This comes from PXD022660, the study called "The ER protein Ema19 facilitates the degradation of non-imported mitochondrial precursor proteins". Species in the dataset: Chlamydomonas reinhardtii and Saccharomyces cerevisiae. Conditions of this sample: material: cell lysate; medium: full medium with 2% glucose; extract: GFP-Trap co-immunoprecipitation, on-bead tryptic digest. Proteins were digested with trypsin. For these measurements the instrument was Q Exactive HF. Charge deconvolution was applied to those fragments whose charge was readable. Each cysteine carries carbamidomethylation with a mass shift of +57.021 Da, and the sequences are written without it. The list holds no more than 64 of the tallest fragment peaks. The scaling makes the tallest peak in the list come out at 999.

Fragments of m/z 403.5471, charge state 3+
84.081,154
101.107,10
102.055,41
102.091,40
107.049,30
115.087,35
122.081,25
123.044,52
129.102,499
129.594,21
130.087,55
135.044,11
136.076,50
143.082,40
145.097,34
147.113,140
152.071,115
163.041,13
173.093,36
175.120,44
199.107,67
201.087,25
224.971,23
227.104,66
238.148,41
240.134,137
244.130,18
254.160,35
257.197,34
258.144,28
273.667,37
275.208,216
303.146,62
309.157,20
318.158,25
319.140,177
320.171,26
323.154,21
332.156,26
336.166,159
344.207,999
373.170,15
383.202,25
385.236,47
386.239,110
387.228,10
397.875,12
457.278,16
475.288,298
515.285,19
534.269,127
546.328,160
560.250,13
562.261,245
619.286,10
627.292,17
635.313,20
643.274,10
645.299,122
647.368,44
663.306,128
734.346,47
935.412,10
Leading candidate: YRP(ox)ETAAEKK
Probability: 55%
Assignments: 84.081 -> K-NH3 immonium; 101.107 -> K immonium; 102.055 -> E immonium; 129.102 -> y1-H2O; 129.594 -> y2-NH3 2+; 130.087 -> y1-NH3; 136.076 -> Y immonium; 147.113 -> y1; 238.148 -> y4 2+; 244.130 -> internal-TAA; 257.197 -> y2-H2O; 273.667 -> y5 2+; 275.208 -> y2; 303.146 -> b2-NH3; 320.171 -> b2; 323.154 -> b5-H2O 2+; 332.156 -> b5 2+; 373.170 -> internal-ETAA; 386.239 -> y3-H2O; 387.228 -> y3-NH3; 397.875 -> prec-NH3 3+; 457.278 -> y4-H2O; 475.288 -> y4; 534.269 -> a4; 546.328 -> y5; 562.261 -> b4; 635.313 -> a5; 645.299 -> b5-H2O; 647.368 -> y6; 663.306 -> b5; 734.346 -> b6